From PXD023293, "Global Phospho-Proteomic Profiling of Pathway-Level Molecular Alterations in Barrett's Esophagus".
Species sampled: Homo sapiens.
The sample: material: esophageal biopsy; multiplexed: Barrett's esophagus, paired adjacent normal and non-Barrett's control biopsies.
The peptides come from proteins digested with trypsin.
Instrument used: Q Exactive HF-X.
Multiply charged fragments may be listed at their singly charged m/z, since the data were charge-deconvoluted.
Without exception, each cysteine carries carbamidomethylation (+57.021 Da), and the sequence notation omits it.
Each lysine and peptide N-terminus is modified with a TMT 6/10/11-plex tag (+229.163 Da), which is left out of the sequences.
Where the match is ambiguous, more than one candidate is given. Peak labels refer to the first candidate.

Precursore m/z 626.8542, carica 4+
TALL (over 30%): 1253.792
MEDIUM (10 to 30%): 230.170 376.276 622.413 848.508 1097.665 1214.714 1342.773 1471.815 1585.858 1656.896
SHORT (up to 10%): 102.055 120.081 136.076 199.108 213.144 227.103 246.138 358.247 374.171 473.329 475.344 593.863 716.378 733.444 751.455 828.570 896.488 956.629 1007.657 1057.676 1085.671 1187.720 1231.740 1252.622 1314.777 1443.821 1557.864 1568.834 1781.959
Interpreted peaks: Imm-E = 102.055, Imm-F = 120.081, int PE-CO = 199.108, int PE = 227.103, intact tag = 230.170, b2++ = 358.247, int PEF = 374.171, y1 = 376.276, y2 = 475.344, y3 = 622.413, y4-H2O = 733.444, y4 = 751.455, b3 = 828.570, y5 = 848.508, b4 = 956.629, a5 = 1057.676, b5 = 1085.671, b6 = 1214.714, a7 = 1314.777, b7 = 1342.773, a8 = 1443.821, b8 = 1471.815, a9 = 1557.864, b9-NH3 = 1568.834, b9 = 1585.858, b10 = 1656.896
Best hit: QKLQEEQENAPEFVK (0.99)
PTMs: only the fixed ones
Elemental formula: C103[13C]12H185N24[15N]3O34
Share of listed intensity explained: 57%
Backbone bonds with an ion: 13 of 14
From protein: Protein FAM107B (FAM107B, Q9H098)
Protein's organism: Homo sapiens
Neutral mass: 2503.388 Da